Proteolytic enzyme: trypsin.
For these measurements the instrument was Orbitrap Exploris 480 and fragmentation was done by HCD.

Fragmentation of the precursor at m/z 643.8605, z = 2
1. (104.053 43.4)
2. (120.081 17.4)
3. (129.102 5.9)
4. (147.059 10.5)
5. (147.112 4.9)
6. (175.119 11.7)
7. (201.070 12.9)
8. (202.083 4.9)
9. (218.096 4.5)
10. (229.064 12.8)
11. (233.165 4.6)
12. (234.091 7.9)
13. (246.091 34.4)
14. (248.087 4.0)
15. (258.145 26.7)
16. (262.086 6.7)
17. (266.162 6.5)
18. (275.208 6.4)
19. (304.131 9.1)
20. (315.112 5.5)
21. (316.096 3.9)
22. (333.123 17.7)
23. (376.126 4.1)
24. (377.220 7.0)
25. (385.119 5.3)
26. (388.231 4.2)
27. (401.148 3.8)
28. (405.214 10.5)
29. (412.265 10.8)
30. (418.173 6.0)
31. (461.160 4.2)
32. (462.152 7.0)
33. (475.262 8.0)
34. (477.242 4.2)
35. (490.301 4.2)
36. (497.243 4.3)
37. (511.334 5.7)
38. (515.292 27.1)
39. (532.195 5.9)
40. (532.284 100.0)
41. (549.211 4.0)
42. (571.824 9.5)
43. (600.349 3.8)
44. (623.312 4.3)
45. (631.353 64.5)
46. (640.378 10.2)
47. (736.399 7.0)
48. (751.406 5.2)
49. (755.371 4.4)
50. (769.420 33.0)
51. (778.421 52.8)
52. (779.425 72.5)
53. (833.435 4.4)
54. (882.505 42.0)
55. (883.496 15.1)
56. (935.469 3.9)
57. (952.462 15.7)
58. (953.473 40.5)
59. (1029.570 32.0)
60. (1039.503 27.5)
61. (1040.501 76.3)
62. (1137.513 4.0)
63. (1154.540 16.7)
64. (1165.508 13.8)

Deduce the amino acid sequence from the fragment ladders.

Given a precursor m/z of 643.8605 and a charge of 2+, the neutral mass equals 1285.706 Da.

Reading the y ions from the C-terminus, with water plus a proton (19.018) as the start:
y1 147.112: +128.094 = K
y2 275.208: +128.096 = K
y3 412.265: +137.057 = H
y4 511.334: +99.069 = V
y5 640.378: +129.044 = E
y6 769.420: +129.042 = E
y7 882.505: +113.085 = L/I
y8 1029.570: +147.065 = F
Gap from the last y ion to MH+: 257.14 = possibly E + K, or R + T (order not shown)

b ions read from the N-terminal end; the starting point is a proton (1.007):
b? 258.145: +257.138 = possibly E + K, or R + T (order not shown)
b? 405.214: +147.069 = F

Putting the steps together: [gap 257.138]FLEEVHKK. This is not a full sequence. Each L may be isoleucine.

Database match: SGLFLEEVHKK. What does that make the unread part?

257.138 = SGL (calculated 257.138)
The whole peptide comes to 1285.703 Da, against 1285.706 measured.

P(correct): 0.99
Fragment matches: 882.51 -> y7 | 769.42 -> y6 | 1029.57 -> y8 | 515.29 -> y8(2+) | 258.15 -> b3 | 120.08 -> imm F | 412.27 -> y3 | 405.21 -> b4 | 640.38 -> y5 | 377.22 -> a4 | 275.21 -> y2 | 129.10 -> y1-18 | 511.33 -> y4 | 751.41 -> y6-18 | 147.11 -> y1 | 600.35 -> y10(2+)